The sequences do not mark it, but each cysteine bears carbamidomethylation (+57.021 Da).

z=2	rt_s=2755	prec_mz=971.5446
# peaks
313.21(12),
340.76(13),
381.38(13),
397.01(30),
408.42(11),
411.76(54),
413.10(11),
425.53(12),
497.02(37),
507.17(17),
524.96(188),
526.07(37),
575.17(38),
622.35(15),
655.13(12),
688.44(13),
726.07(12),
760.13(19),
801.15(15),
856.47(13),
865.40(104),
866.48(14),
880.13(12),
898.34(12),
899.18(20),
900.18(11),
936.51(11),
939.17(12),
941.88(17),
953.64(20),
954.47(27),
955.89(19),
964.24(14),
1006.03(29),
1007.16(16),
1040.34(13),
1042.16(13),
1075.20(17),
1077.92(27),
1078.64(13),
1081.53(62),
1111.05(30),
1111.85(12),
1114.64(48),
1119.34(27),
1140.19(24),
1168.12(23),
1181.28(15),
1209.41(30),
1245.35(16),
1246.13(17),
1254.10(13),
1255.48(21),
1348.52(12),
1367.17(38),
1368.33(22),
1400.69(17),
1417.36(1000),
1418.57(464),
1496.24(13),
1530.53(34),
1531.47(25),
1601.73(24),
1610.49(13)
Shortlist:
  IVQALPT(+27.99)INYLIENNAK	85%
  none of these	15%
Modified residues: formylation on T7
Backbone bonds with an ion: 5 of 16
Organism: Trichococcus patagoniensis
Residues the ladder does not order: I1-V2, P6-I12, E13-K17
Fragment assignments: 411.76 (b4); 497.02 (a5); 524.96 (b5); 526.07 (b5 13C); 575.17 (y5); 865.40 (y15^2); 1417.36 (y12); 1530.53 (y13); 1531.47 (y13 13C); 1601.73 (y14)

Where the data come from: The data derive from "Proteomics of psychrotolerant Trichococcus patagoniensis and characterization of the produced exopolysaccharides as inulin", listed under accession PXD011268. In terms of species, the sample is from Trichococcus patagoniensis. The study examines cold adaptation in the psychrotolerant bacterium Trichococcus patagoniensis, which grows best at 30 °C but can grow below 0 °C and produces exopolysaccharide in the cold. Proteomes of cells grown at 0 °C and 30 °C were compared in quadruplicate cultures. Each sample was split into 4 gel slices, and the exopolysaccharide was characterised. The sample was digested using trypsin. These are CID spectra acquired on LTQ Orbitrap. Low-resolution MS/MS; allow 0.5 m/z on fragment masses.